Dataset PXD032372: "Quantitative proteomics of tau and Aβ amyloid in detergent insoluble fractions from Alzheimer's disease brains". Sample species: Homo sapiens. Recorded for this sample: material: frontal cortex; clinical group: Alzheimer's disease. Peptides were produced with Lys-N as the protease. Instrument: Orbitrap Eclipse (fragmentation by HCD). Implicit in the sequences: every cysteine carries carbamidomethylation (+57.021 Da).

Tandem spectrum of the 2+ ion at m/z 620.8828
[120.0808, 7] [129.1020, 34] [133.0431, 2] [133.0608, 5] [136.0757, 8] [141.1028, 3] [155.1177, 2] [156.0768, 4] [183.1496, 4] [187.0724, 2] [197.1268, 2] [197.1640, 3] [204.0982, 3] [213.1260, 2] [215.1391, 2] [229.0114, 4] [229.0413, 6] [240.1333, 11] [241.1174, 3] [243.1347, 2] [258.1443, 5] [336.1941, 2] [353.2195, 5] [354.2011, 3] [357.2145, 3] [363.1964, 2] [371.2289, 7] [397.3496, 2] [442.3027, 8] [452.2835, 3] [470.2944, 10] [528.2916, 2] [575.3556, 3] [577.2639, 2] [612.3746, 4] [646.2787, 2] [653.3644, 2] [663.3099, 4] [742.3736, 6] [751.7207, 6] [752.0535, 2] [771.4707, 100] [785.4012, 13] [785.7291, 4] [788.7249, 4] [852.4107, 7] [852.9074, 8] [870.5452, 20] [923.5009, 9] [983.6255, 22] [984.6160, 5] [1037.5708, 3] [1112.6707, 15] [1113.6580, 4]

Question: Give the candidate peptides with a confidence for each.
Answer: KEIVPVLVSTR, high, 99%

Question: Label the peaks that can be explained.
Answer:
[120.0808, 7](?) [129.1020, 34](?) [133.0431, 2](?) [133.0608, 5](?) [136.0757, 8](?) [141.1028, 3](?) [155.1177, 2](?) [156.0768, 4](?) [183.1496, 4](?) [187.0724, 2](?) [197.1268, 2](VP internal) [197.1640, 3](?) [204.0982, 3](?) [213.1260, 2](?) [215.1391, 2](EI-CO internal) [229.0114, 4](?) [229.0413, 6](?) [240.1333, 11](b2-H2O) [241.1174, 3](b2-NH3) [243.1347, 2](EI internal) [258.1443, 5](b2) [336.1941, 2](?) [353.2195, 5](b3-H2O) [354.2011, 3](b3-NH3) [357.2145, 3](?) [363.1964, 2](y3) [371.2289, 7](b3) [397.3496, 2](?) [442.3027, 8](a4) [452.2835, 3](b4-H2O) [470.2944, 10](b4) [528.2916, 2](?) [575.3556, 3](y5) [577.2639, 2](?) [612.3746, 4](precursor-NH3++) [646.2787, 2](?) [653.3644, 2](?) [663.3099, 4](?) [742.3736, 6](?) [751.7207, 6](?) [752.0535, 2](?) [771.4707, 100](y7) [785.4012, 13](?) [785.7291, 4](?) [788.7249, 4](?) [852.4107, 7](?) [852.9074, 8](?) [870.5452, 20](y8) [923.5009, 9](?) [983.6255, 22](y9) [984.6160, 5](?) [1037.5708, 3](?) [1112.6707, 15](y10) [1113.6580, 4](?)

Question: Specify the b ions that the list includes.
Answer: b2, b3 and b4.

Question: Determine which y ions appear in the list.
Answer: y3, y5, y7, y8, y9 and y10.